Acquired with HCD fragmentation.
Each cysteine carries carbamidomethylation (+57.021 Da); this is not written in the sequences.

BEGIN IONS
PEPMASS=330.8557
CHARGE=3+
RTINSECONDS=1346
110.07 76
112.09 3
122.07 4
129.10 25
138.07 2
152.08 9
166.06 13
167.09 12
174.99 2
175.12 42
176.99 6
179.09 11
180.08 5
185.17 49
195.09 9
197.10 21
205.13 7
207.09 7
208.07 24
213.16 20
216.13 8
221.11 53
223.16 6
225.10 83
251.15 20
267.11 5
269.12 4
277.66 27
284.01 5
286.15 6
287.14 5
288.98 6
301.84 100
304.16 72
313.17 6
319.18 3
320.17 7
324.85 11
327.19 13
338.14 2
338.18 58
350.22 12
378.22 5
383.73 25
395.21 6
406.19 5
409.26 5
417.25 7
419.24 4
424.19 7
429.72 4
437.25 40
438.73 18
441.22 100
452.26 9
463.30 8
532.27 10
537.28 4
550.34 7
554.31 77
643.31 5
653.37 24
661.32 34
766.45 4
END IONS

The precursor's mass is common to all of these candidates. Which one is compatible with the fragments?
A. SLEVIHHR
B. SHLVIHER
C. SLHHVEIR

Candidate B. Count of matched b and y ions: 2 for A, 15 for B and 6 for C.

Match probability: 99%
Identified fragments:
110.07 H immonium
112.09 R-NH3 immonium
175.12 y1
185.17 LV-CO internal
197.10 a2
207.09 b2-H2O
213.16 LV internal
221.11 y3²⁺
223.16 HL-CO internal
225.10 b2
251.15 HL internal
267.11 HE internal
277.66 y4²⁺
286.15 y2-H2O
287.14 y2-NH3
301.84 y7³⁺
304.16 y2
320.17 b3-H2O
324.85 p-H2O³⁺
327.19 y5²⁺
338.18 b3
350.22 HLV internal
383.73 y6²⁺
409.26 a4
419.24 b4-H2O
424.19 y3-NH3
437.25 b4
441.22 y3
452.26 y7²⁺
463.30 HLVI internal
537.28 y4-NH3
550.34 b5
554.31 y4
653.37 y5
766.45 y6